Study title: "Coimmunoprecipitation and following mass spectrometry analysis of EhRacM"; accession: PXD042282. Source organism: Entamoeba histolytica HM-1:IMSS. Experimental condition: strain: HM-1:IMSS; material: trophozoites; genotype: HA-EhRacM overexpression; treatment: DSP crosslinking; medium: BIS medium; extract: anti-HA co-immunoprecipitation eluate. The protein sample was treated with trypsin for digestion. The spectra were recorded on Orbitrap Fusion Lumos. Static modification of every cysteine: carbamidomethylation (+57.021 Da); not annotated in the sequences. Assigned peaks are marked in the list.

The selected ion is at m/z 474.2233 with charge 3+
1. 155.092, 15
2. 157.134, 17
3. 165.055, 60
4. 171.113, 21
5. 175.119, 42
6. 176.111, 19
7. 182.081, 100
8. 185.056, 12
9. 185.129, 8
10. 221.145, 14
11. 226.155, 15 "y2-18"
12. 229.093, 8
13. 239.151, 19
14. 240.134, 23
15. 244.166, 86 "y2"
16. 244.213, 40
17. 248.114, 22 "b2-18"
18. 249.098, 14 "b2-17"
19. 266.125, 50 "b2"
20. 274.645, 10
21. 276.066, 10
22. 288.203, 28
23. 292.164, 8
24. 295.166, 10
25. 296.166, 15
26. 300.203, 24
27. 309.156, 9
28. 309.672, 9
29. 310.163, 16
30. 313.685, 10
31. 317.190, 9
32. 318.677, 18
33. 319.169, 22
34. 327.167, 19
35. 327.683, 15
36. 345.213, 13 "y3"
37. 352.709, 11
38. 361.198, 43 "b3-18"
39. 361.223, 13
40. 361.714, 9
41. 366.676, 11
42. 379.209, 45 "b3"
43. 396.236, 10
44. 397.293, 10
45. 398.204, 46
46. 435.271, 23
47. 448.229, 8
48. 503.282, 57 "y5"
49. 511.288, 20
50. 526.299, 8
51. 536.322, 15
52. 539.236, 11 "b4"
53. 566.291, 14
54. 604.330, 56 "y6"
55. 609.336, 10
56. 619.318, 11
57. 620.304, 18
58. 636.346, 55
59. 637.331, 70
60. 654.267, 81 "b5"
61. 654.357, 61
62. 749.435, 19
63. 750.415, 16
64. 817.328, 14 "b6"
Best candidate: HQICDYTGTTPK, firm
PTMs: only the fixed ones
Theoretical neutral mass: 1419.6453 Da
Explained intensity: 32%
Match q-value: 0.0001
Precursor neutral mass: 1419.648 Da
Stretches of unproven order: H1-Q2, G8-T9, P11-K12